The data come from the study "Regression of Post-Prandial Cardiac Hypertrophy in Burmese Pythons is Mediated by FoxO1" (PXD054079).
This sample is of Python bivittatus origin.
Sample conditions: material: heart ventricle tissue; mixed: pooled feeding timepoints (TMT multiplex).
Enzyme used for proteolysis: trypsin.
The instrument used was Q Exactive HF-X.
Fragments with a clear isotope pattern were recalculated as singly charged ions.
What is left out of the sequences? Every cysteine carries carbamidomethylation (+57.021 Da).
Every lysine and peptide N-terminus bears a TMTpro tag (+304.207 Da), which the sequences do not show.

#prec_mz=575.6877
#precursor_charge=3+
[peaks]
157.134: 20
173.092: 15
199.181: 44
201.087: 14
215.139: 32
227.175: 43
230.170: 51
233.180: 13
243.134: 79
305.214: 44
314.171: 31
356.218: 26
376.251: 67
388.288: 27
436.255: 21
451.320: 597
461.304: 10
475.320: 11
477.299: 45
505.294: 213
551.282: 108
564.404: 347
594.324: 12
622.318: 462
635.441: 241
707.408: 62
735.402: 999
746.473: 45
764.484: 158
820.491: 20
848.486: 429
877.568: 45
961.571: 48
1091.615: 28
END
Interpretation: MDAILIEAIK
Match probability: 0.99
Modifications: only the fixed ones | Formula: C66[13C]14H139N13[15N]4O21S | Calculated monoisotopic mass: 1724.0403 Da | Precursor error: +0.5 ppm | Explained intensity: 89% | Bond coverage: 9 of 9 | Protein: Heterochromatin protein 1-binding protein 3 (HP1BP3, A0A9F5N4C3) | Position in protein: 158-167 | Measured neutral mass: 1724.041 Da | Stretches of unproven order: none
Matched peaks:
451.32  y1
564.40  y2
635.44  y3
764.48  y4
877.57  y5
436.26  b1
551.28  b2
622.32  b3
735.40  b4
848.49  b5
961.57  b6
746.47  y4-18
594.32  a3
707.41  a4
820.49  a5
173.09  int(EA-28)
199.18  int(IL-28)
201.09  int(EA)
215.14  int(IE-28)
227.18  int(IL)
243.13  int(IE)
314.17  int(IEA)
356.22  int(LIE)
305.21  cleaved tag